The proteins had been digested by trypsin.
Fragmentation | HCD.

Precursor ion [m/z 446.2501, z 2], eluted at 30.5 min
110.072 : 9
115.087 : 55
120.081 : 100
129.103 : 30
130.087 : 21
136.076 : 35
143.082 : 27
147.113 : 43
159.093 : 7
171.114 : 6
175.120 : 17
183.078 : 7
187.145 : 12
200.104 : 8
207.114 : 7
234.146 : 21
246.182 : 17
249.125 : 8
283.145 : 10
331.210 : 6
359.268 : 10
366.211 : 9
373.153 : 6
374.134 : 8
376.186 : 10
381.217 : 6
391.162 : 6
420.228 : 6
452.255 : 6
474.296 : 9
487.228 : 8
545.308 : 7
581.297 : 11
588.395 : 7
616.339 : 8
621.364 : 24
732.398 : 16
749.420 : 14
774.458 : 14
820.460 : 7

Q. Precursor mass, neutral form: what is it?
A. 890.486 Da. Working: subtract the proton mass 1.00728 from the m/z, then multiply by 2.

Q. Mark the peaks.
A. y1 +K (147.11), y2 +V (246.18), y3 +L (359.27), y4 +D (474.30), y5 +F (621.36), y6 +Q (749.42), y7 +A (820.46), b2 +AA (143.08), y1-H2O (129.10), y1-NH3 (130.09), y6-NH3 (732.40), y6-H2O 2+ (366.21), a2 (115.09), int(AQ) (200.10), int(FDL) (376.19), int(QFD) (391.16), immonium F (120.08)

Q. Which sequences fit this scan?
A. AAQFDLVK (0.99)

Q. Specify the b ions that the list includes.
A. b2.

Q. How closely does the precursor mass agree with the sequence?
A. The calculated m/z comes out at 446.2504, for an error of -0.6 ppm.